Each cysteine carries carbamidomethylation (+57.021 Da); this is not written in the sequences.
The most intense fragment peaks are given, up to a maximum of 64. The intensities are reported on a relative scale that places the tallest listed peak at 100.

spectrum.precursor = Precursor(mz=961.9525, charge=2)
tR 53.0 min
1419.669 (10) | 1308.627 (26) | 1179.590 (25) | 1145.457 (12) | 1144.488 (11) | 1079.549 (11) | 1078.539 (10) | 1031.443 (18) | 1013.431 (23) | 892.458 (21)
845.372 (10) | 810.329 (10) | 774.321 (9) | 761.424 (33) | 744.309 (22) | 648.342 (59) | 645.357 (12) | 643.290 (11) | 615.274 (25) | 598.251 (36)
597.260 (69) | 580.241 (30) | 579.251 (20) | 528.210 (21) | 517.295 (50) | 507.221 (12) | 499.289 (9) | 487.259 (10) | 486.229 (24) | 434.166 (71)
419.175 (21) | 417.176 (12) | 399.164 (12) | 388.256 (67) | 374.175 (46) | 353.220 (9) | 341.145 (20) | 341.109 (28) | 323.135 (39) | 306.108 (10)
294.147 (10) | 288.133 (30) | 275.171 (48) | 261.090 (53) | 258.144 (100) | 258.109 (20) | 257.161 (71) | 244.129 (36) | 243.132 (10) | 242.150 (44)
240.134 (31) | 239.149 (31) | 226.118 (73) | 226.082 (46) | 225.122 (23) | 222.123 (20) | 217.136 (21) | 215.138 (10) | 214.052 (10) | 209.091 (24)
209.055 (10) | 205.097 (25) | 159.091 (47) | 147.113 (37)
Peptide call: ENDKQETWMLMELQK [secure, 99%]
Mods: none
Calculated monoisotopic mass: 1921.8914 Da
Precursor mass error: -0.5 ppm
Backbone bonds with an ion: 10 of 14
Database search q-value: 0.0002
Organism: Homo sapiens
Precursor neutral mass: 1921.890 Da
Peaks accounted for:
| m/z | ion |
|---|---|
| 147.113 | y1 |
| 159.091 | Imm-W |
| 215.138 | EL-CO internal |
| 225.122 | EL-H2O internal |
| 226.082 | b2-H2O |
| 242.150 | LQ internal |
| 243.132 | EL internal |
| 244.129 | DK internal |
| 257.161 | y2-H2O |
| 258.109 | QE internal |
| 258.144 | y2-NH3 |
| 261.090 | ME internal |
| 275.171 | y2 |
| 288.133 | TW internal |
| 341.109 | b3-H2O |
| 374.175 | LME internal |
| 388.256 | y3 |
| 399.164 | ETW-H2O internal |
| 417.176 | ETW internal |
| 419.175 | TWM internal |
| 486.229 | NDKQ internal |
| 487.259 | LMEL internal |
| 499.289 | y4-H2O |
| 507.221 | b8-H2O++ |
| 517.295 | y4 |
| 597.260 | b5-H2O |
| 598.251 | b5-NH3 |
| 615.274 | b5 |
| 648.342 | y5 |
| 744.309 | b6 |
| 761.424 | y6 |
| 845.372 | b7 |
| 892.458 | y7 |
| 1013.431 | b8-H2O |
| 1031.443 | b8 |
| 1078.539 | y8 |
| 1079.549 | y8 isotope |
| 1144.488 | b9-H2O |
| 1145.457 | b9-NH3 |
| 1179.590 | y9 |
| 1308.627 | y10 |
| 1419.669 | y11-NH3 |

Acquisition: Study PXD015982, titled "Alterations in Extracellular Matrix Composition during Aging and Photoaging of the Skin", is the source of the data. The sample under study is from Homo sapiens. Sample details: material: skin, forearm (sun-exposed). The sample was digested using trypsin. The instrument was LTQ Orbitrap Velos.